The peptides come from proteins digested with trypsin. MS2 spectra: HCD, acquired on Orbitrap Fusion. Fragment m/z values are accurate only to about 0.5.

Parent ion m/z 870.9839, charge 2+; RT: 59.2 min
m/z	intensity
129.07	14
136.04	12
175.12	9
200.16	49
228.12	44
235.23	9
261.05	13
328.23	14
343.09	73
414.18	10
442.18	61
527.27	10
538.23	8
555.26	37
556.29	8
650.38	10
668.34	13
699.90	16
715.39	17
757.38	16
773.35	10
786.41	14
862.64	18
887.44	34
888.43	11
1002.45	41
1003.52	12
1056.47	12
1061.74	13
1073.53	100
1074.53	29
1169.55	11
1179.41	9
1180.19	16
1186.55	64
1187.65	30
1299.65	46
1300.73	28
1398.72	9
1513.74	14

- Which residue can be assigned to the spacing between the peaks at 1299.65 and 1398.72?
  Delta = 99.07; match: valine (V) (residue mass 99.07).

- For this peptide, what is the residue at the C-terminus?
  Lysine (K)

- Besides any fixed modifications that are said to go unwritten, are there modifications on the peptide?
  No, none.

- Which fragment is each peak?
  {"1073.53": "y10", "343.09": "b3", "1186.55": "y11", "442.18": "b4", "200.16": "a2", "1299.65": "y12", "228.12": "b2", "1002.45": "y9", "555.26": "b5", "887.44": "y8", "1187.65": "y11 13C", "1074.53": "y10 13C", "1300.73": "y12 13C", "715.39": "y6", "699.90": "y13++", "757.38": "y14++", "1513.74": "y14", "786.41": "y7", "129.07": "y1-H2O", "668.34": "b6", "261.05": "y2", "1003.52": "y9 13C", "1056.47": "y10-NH3", "888.43": "y8 13C", "1169.55": "y11-NH3", "527.27": "a5", "650.38": "b6-H2O or y12++", "414.18": "a4", "1398.72": "y13", "556.29": "b5 13C", "538.23": "b5-NH3"}

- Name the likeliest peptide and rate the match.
  1) NIDVLIADTAGRLQNK	confident

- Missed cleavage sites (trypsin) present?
  The missed-cleavage count is 1, with no cut after R12.

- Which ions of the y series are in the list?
  y2, y6, y7, y8, y9, y10, y11, y12, y13 and y14.

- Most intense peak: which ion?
  The peak at m/z 1073.53 is y10: the last 10 residues (ADTAGRLQNK), charge 1+.